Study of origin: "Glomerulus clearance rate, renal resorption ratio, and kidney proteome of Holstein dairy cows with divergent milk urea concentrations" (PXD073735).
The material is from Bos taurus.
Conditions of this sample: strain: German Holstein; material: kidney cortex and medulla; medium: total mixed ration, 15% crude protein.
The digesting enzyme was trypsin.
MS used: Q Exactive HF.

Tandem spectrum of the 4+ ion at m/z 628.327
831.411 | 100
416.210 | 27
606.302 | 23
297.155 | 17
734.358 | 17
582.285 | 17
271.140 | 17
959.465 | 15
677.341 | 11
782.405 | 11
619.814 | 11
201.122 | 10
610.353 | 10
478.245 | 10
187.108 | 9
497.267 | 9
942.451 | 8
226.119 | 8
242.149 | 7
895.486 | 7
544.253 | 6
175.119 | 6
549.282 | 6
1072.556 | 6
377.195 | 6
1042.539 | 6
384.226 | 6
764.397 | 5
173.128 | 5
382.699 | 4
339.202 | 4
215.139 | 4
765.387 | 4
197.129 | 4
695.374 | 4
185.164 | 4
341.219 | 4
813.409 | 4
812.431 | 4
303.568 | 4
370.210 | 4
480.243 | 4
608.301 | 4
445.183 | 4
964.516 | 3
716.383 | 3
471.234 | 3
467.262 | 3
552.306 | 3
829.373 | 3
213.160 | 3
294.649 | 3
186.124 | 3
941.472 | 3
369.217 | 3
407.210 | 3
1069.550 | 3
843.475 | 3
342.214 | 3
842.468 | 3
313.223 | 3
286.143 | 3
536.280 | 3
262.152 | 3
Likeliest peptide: LSPAQLGDIC[+71.0371]VGNVLQPGAGATMAR
Match confidence: very high
Chemical formula: C106H180N32O34S2
Monoisotopic mass: 2509.2781 Da
Matched intensity: 81%
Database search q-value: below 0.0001
Organism: Bos taurus
Observed mass: 2509.279 Da
Order not shown by the fragments: L1-S2, P3-A4, G7-D8, V11-V14, M23-A24
Assigned peaks: a2 at 173.128, y1 at 175.119, int(VL-CO) at 185.164, b2 at 201.122, int(VL) at 213.160, int(QP) at 226.119, int(QL) at 242.149, int(VGN) at 271.140, y6-H2O++ at 294.649, int(PAQ) at 297.155, int(LQP) at 339.202, a4 at 341.219, b4 at 369.217, int(AQLG) at 370.210, y3 at 377.195, int(GNVL) at 384.226, y9-H2O++ at 407.210, y9++ at 416.210, int(C[+71.0371]VGN) at 445.183, int(PAQLG) at 467.262, y10-H2O++ at 471.234, y4 at 478.245, y10++ at 480.243, b5 at 497.267, y5 at 549.282, int(PAQLGD) at 582.285, y6 at 606.302, b6 at 610.353, y7 at 677.341, y8 at 734.358, b8-H2O at 764.397, b8-NH3 at 765.387, b8 at 782.405, y9-H2O at 813.409, y9 at 831.411, b9 at 895.486, y10-H2O at 941.472, y10-NH3 at 942.451, y10 at 959.465, b10 at 1069.550, y11 at 1072.556